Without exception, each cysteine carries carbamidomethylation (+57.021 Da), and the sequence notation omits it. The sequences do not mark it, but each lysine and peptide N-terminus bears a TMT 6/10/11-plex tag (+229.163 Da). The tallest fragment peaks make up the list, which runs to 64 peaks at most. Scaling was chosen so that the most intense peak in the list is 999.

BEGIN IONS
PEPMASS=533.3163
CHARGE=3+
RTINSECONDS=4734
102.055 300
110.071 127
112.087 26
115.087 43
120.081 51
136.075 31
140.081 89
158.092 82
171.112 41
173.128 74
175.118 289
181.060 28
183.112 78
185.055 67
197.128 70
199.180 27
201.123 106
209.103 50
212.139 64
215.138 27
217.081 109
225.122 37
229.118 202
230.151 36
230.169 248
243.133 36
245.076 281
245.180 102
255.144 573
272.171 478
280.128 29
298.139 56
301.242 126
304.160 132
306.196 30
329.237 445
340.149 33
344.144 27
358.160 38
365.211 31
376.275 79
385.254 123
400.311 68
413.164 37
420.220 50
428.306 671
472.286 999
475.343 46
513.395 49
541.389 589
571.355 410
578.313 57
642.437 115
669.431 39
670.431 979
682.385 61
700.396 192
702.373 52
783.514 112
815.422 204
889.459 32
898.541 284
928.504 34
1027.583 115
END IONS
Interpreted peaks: 102.055 (imm E) | 112.087 (imm R-NH3) | 158.092 (y1-NH3) | 173.128 (internal-SI-CO) | 175.118 (y1) | 183.112 (internal-SI-H2O) | 201.123 (internal-SI) | 215.138 (internal-LE-CO) | 217.081 (internal-DE-CO) | 225.122 (internal-LE-H2O) | 229.118 (internal-LD) | 230.169 (whole tag) | 243.133 (internal-LE) | 245.076 (internal-DE) | 255.144 (y2-NH3) | 272.171 (y2) | 301.242 (a1) | 329.237 (b1) | 340.149 (internal-ELD-H2O) | 344.144 (internal-DEV) | 358.160 (internal-ELD) | 385.254 (y3) | 400.311 (a2) | 428.306 (b2) | 472.286 (y4) | 513.395 (a3) | 541.389 (b3) | 571.355 (y5) | 642.437 (a4) | 670.431 (b4) | 682.385 (y6-H2O) | 700.396 (y6) | 783.514 (b5) | 815.422 (y7) | 898.541 (b6) | 928.504 (y8) | 1027.583 (b7)
ID: VVLELDEVSIPR (99%)
Chemical formula: C69[13C]4H125N16[15N]O22
Calculated mass: 1596.9290 Da
Precursor error: -1.2 ppm
Backbone bonds with an ion: 11 of 11
Residues whose order the peaks leave open: none

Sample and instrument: The sample originates from Mus musculus. Conditions of this sample: material: CD4+ T cell blasts; extract: streptavidin affinity purification; mixed: p110δ-AviTag vs control pull-down, unstimulated vs TCR-stimulated. The proteins were cleaved with trypsin. How were the spectra acquired? On Q Exactive Plus, using HCD.